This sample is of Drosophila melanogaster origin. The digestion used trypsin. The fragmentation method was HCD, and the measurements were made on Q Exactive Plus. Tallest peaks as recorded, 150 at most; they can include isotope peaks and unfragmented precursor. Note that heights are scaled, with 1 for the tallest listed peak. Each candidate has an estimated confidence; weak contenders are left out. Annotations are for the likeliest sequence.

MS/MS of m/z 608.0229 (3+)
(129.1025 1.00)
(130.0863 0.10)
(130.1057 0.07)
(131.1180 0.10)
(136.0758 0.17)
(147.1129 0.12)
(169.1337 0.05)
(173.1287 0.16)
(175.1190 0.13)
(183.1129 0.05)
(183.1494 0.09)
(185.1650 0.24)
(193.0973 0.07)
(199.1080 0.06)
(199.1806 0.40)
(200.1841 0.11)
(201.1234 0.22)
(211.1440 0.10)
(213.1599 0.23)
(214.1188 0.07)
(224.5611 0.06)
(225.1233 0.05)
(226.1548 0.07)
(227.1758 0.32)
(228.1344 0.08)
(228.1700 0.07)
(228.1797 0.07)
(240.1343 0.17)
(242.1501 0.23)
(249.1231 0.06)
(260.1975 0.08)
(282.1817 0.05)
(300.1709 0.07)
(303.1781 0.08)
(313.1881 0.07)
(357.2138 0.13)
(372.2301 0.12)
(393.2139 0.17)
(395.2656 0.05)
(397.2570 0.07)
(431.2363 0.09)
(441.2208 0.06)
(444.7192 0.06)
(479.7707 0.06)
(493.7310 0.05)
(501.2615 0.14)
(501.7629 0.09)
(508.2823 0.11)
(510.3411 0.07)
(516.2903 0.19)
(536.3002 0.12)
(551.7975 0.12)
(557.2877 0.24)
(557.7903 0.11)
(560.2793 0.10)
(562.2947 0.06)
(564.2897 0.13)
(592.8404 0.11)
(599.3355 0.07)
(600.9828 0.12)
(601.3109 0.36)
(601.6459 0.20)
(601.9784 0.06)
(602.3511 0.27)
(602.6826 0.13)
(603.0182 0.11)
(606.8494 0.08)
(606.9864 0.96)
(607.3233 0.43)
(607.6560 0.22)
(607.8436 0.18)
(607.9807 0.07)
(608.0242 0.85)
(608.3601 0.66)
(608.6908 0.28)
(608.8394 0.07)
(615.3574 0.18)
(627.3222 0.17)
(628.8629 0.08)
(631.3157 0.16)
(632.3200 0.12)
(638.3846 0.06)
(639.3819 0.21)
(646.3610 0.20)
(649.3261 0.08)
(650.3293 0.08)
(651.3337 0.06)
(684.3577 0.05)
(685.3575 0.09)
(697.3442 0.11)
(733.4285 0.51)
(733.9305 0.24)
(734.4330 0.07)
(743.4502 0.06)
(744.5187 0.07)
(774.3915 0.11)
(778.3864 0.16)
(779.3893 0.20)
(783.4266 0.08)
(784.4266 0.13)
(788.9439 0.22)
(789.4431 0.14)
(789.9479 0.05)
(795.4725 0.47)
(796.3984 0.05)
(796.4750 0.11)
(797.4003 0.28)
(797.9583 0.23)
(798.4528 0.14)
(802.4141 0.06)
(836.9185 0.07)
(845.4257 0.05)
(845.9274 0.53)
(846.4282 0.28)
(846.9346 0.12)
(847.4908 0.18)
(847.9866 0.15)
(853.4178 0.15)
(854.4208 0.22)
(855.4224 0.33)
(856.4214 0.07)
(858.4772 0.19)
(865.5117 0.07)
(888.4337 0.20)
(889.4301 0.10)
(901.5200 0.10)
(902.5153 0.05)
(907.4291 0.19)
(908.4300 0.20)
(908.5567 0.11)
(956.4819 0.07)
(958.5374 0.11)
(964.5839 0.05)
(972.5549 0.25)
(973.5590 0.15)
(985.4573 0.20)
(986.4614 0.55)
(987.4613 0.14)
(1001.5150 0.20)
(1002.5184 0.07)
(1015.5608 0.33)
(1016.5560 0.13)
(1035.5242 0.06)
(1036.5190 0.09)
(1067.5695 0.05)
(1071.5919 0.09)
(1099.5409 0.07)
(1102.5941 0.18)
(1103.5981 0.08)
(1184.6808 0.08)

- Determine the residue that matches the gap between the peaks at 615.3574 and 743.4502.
  A gap of 128.0928 fits lysine (K), residue mass 128.0950.

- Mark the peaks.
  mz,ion
175.1190,y(1)
303.1781,y(3)
516.2903,y(5)
615.3574,y(6)
743.4502,y(7)
372.2301,y(7)^2
858.4772,y(8)
1071.5919,y(10)
536.3002,y(10)^2
1184.6808,y(11)
592.8404,y(11)^2
733.4285,y(14)^2
797.9583,y(15)^2
847.4908,y(16)^2
228.1700,b(2)
357.2138,b(3)
638.3846,b(6)
865.5117,b(8)
964.5839,b(9)
788.9439,y(15)-H2O^2
211.1440,b(2)-NH3
602.3511,prec-NH3^3
608.0242,prec^3
602.6826,prec-NH3^3 13C
603.0182,prec-NH3^3 13C2
608.3601,prec^3 13C
608.6908,prec^3 13C2
733.9305,y(14)^2 13C
734.4330,y(14)^2 13C2
789.4431,y(15)-H2O^2 13C
789.9479,y(15)-H2O^2 13C2
798.4528,y(15)^2 13C
847.9866,y(16)^2 13C

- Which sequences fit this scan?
  KVEPLAINVDKVNVAGR 99%
Likely interfering peptide: KPSLEEVKEFAEQQR (3+, m/z 606.65): b(2) 226.1548, b(3) 313.1881, y(3) 431.2363, y(4) 560.2793, y(5) 631.3157, b(6) 684.3577, y(6) 778.3864, b(7) 783.4266, y(7) 907.4291, y(8) 1035.5242